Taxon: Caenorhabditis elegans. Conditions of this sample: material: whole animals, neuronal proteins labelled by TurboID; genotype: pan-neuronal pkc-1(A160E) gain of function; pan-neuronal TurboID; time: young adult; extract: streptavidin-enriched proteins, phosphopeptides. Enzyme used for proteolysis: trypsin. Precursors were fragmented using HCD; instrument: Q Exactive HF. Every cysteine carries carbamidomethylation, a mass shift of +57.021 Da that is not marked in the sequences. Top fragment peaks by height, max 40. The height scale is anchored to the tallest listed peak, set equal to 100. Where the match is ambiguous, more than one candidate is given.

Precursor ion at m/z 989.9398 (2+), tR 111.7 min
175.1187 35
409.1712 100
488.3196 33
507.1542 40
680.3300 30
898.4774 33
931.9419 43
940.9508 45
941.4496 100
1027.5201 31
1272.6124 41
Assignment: [-17.0265]-QLS[+79.9663]DLSSSAESHADTVIR, probability 80% or [-17.0265]-QLSDLS[+79.9663]SSAESHADTVIR, probability 5%
These differ only in where the modification sits.
Protein match: AO13 ankyrin (unc-44, Q17343)
Location: 6526-6543
Neutral mass: 1977.865 Da
Fragment matches (top candidate): prec-H3PO4^2+ iso1 941.4496 | b4-H3PO4 409.1712 | prec-H3PO4^2+ 940.9508 | y12 1272.6124 | b4 507.1542 | y1 175.1187 | y8 898.4774 | y4 488.3196 | y9 1027.5201 | y13^2+ 680.3300